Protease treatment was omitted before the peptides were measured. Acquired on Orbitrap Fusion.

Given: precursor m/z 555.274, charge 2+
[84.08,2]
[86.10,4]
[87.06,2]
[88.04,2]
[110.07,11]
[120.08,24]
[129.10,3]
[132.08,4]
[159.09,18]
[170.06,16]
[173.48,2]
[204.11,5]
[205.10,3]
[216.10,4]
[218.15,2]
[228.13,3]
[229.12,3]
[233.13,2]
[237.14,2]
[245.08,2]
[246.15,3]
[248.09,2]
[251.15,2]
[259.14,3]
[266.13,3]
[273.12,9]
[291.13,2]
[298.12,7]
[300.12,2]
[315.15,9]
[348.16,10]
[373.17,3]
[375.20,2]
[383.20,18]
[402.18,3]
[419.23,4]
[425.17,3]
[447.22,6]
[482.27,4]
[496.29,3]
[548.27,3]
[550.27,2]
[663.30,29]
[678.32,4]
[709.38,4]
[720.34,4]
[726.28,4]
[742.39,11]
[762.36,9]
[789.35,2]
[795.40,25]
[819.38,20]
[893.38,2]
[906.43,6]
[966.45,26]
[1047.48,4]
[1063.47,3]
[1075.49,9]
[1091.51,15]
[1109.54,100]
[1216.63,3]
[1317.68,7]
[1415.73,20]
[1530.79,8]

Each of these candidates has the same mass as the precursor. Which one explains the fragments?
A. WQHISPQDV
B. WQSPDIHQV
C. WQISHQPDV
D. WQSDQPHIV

B, that is, WQSPDIHQV. How many b and y ions match? 2 for A, 6 for B, 2 for C and 3 for D.

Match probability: 0.99
Labelled peaks: 246.15 -> y2, 383.20 -> y3, 496.29 -> y4, 795.40 -> y7, 315.15 -> b2, 402.18 -> b3, 228.13 -> y2-H2O, 229.12 -> y2-NH3, 906.43 -> y8-NH3, 298.12 -> b2-NH3, 1109.54 -> precursor, 300.12 -> int(SPD), 86.10 -> L/I immonium, 88.04 -> D immonium, 110.07 -> H immonium, 159.09 -> W immonium